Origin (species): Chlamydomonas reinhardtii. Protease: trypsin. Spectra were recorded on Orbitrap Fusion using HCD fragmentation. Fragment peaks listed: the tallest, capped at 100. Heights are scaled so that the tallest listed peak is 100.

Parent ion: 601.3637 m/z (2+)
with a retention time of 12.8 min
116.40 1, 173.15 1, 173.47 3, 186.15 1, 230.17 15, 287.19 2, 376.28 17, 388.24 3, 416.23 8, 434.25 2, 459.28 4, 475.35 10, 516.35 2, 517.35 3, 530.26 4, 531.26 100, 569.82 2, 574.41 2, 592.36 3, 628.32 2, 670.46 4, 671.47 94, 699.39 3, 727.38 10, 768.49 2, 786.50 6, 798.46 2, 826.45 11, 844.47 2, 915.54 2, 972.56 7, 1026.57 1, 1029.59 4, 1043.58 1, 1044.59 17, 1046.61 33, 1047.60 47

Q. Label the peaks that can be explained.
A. 376.28 = y1 +K(tmt); 475.35 = y2 +V; 574.41 = y3 +V; 671.47 = y4 +P; 786.50 = y5 +D; 915.54 = y6 +E; 287.19 = b1 +(tmt)-G; 416.23 = b2 +E; 531.26 = b3 +D; 628.32 = b4 +P; 727.38 = b5 +V; 826.45 = b6 +V; 768.49 = y5-H2O; 388.24 = a2; 699.39 = a5; 798.46 = a6; 592.36 = p-H2O++; 230.17 = cleaved tag

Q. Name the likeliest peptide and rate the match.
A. (tmt)-GEDPVVK(tmt)
Conf.: very high

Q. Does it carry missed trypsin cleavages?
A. No, none.

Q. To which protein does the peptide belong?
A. procollagen-proline 4-dioxygenase (CHLRE_10g443050v5, A0A2K3DAM4), residues 118 to 124.

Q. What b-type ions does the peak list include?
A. b1, b2, b3, b4, b5 and b6.